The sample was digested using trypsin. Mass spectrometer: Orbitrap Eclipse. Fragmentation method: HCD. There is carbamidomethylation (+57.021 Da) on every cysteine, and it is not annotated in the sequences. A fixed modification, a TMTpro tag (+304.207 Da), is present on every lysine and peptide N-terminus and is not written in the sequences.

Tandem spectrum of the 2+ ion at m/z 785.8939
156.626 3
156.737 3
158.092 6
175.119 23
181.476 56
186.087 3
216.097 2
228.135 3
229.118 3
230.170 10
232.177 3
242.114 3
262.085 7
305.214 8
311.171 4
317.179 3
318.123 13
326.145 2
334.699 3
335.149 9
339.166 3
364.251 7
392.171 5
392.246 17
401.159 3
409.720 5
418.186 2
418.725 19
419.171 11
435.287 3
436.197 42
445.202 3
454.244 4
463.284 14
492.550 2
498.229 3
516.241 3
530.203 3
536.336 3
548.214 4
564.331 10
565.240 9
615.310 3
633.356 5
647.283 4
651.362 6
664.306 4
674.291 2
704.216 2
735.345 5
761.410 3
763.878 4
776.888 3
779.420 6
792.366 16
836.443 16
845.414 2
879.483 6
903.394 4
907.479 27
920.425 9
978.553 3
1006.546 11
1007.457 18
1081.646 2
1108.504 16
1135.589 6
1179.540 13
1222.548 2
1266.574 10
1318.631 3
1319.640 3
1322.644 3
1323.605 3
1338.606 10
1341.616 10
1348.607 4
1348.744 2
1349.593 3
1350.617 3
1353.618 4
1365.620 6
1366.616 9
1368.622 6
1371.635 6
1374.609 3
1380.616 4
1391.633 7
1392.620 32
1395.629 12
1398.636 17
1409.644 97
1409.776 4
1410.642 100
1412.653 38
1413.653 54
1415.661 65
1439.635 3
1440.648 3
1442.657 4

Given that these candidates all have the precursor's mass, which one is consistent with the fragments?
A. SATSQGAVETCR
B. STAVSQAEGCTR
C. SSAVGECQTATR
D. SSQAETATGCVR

Best fit: A
Matched b and y fragment ions: 20 for A, 7 for B, 3 for C and 3 for D.

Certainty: almost certain
Peak annotations:
ion	m/z
y1-NH3	158.09
y1	175.12
GAV internal	228.14
cleaved tag	305.21
y2-NH3	318.12
y2	335.15
a1	364.25
b1	392.25
y3-H2O	418.19
y3-NH3	419.17
a2	435.29
y3	436.20
b2	463.28
a3	536.34
y4-NH3	548.21
b3	564.33
y4	565.24
b4-H2O	633.36
y5-NH3	647.28
b4	651.36
y5	664.31
y6	735.35
b5-H2O	761.41
precursor-H2O^2+	776.89
b5	779.42
y7	792.37
b6	836.44
a7	879.48
y8-NH3	903.39
b7	907.48
y8	920.43
a8	978.55
b8	1006.55
y9	1007.46
y10	1108.50
b9	1135.59
y11	1179.54